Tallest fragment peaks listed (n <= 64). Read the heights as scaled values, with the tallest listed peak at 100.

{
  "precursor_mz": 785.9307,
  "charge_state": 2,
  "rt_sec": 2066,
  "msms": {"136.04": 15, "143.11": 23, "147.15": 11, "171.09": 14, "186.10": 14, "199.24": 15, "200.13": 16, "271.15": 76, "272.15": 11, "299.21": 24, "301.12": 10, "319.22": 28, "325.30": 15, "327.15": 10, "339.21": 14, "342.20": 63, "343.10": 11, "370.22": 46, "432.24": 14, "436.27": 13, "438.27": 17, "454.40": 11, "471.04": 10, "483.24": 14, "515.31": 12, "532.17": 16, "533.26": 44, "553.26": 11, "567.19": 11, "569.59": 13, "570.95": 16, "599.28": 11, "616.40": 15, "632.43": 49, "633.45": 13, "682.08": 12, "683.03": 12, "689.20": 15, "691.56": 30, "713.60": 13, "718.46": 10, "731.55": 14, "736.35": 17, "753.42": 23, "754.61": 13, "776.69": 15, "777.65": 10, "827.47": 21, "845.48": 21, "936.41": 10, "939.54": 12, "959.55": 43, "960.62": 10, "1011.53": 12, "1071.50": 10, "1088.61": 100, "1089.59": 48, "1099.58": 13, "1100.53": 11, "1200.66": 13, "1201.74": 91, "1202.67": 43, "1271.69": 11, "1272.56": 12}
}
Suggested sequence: VGNVIENNVVTISGR
P(correct): 0.99
Modified residues: none
Elemental formula: C66H115N21O23
Monoisotopic mass: 1569.8475 Da
Error: -0.4 ppm
Matched intensity: 56%
Bond coverage: 10 of 14
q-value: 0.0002
Measured neutral mass: 1569.847 Da
Residues whose order the peaks leave open: V1-N3, S13-R15
Annotated peaks: 271.15 is b3, 319.22 is y3, 342.20 is a4, 370.22 is b4, 432.24 is y4, 483.24 is b5, 515.31 is y5-H2O, 533.26 is y5, 632.43 is y6, 633.45 is y6 isotope, 731.55 is y7, 827.47 is y8-H2O, 845.48 is y8, 939.54 is b9, 959.55 is y9, 960.62 is y9 isotope, 1088.61 is y10, 1089.59 is y10 isotope, 1201.74 is y11, 1202.67 is y11 isotope

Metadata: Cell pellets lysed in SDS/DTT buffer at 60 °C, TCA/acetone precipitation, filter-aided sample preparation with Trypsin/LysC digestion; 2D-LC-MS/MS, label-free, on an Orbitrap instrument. Conditions of this sample: organism: Ruminiclostridium cellulolyticum + Desulfovibrio vulgaris + Methanospirillum hungatei + Methanosaeta concilii; strain: H10 + Hildenborough + JF-1 + GP6; material: cells (quad-culture cell pellet); medium: modified VM medium with 10 g/L cellulose. Enzyme used for proteolysis: trypsin. Acquisition: HCD on LTQ Orbitrap Elite. Fragments were measured at unit resolution, so match them within 0.5 m/z.